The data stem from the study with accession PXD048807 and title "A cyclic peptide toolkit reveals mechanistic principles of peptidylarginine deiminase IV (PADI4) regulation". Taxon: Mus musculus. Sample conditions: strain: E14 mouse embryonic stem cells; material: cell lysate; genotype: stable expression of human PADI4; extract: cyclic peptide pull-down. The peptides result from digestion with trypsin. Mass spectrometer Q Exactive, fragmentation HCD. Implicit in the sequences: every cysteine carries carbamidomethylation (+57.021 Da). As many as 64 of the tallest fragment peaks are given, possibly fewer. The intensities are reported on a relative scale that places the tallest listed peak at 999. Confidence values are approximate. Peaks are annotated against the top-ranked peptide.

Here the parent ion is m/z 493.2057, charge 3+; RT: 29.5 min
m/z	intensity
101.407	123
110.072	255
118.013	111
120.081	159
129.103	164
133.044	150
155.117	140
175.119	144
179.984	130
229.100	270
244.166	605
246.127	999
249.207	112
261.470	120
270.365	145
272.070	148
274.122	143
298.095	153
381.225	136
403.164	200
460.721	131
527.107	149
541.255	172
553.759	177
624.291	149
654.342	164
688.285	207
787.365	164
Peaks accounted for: imm. H = 110.072 | y1-H2O = 129.103 | a1 = 133.044 | y2 = 244.166 | a2 = 246.127 | b2 = 274.122 | CH internal = 298.095 | y3 = 381.225 | b3 = 403.164 | y4 = 541.255 | y5-CH4SO = 624.291 | y5 = 688.285 | y6 = 787.365
Top hit: CLECQVM(ox)CHPK
Probability: 0.99
PTMs: oxidation on M7; Formula: C58H96N18O19S4; Error: -2.0 ppm; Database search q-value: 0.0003; Protein: Citron Rho-interacting kinase (Cit, P49025); Taxon: Mus musculus; Observed mass: 1476.595 Da; Residues whose order the peaks leave open: C1-L2, C4-Q5, P10-K11